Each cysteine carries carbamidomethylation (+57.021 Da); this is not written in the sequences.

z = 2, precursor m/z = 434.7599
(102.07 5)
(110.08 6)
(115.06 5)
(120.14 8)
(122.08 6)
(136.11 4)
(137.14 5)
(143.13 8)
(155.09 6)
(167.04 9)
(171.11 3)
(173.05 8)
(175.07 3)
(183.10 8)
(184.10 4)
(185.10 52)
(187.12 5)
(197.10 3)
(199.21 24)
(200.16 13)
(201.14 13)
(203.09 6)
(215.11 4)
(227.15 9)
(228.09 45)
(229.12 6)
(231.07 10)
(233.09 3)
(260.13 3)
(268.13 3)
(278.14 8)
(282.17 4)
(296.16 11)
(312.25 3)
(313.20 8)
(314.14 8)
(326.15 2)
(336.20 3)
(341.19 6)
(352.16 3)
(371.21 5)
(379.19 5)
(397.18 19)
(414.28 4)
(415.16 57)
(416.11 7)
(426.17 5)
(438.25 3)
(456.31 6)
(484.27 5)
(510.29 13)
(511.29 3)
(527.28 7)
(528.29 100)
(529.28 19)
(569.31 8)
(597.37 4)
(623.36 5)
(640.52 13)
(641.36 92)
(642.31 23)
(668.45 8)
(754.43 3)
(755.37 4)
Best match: GGILITER[+10.0083]
Reliability: 99%
Theoretical neutral mass: 867.5053 Da; Precursor error: -0.1 ppm; Protein: DNA mismatch repair protein Msh2 (MSH2, P43246); Location: 220-227; Order not fixed by the main ion series: none
Peak assignments:
115.06: b2
167.04: y1-H2O
185.10: y1
228.09: b3
296.16: y2-H2O
313.20: a4
314.14: y2
341.19: b4
397.18: y3-H2O or y7-H2O++
415.16: y3
416.11: y3 isotope
510.29: y4-H2O
527.28: a6
528.29: y4
529.28: y4 isotope
623.36: y5-H2O
641.36: y5
642.31: y5 isotope
754.43: y6

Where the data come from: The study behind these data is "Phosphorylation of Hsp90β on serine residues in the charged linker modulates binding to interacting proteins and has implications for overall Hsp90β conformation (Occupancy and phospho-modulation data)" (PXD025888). The sample originates from Homo sapiens. The mass spectrometer was Orbitrap Fusion. The fragment scans are low resolution (about ±0.5 m/z).